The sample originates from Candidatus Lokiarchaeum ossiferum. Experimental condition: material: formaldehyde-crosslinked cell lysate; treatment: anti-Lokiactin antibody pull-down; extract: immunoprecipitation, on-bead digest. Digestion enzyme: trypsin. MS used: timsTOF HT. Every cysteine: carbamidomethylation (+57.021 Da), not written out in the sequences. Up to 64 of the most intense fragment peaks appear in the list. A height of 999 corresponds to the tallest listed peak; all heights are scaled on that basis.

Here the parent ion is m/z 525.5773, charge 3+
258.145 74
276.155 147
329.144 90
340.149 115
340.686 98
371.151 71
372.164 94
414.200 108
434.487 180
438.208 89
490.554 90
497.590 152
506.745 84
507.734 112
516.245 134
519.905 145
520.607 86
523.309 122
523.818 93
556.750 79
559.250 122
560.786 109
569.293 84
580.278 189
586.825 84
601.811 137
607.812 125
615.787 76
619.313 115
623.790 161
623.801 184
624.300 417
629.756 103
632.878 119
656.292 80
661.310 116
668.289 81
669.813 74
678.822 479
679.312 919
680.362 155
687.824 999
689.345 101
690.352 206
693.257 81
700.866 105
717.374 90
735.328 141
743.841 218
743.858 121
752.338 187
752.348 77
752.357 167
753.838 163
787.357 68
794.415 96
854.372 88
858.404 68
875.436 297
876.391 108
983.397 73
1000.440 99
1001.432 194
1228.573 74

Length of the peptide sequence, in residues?
13 residues long.

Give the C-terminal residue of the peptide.
Lysine, i.e. K.

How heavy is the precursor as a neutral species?
1573.710 Da [(m/z − 1.00728) × 3].

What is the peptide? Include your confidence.
AEQSFHWANEVEK
Confidence in the match: very strong, 99%

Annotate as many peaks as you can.
258.145 (y2-H2O); 276.155 (y2); 329.144 (b3); 372.164 (int SFH); 414.200 (int ANEV); 506.745 (y8 2+); 519.905 (parent-NH3 3+); 580.278 (y9 2+); 623.801 (y10 2+); 678.822 (y11-H2O 2+); 679.312 (y11-NH3 2+); 687.824 (y11 2+); 689.345 (y6); 743.841 (y12-NH3 2+); 752.348 (y12 2+); 858.404 (y7-NH3); 875.436 (y7); 1228.573 (y10-H2O)

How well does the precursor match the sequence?
By calculation the m/z is 525.5793, which means an error of -3.8 ppm.

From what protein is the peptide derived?
Rubrerythrin (NEF87_000310, A0ABY6HKI0), residues 99 to 111.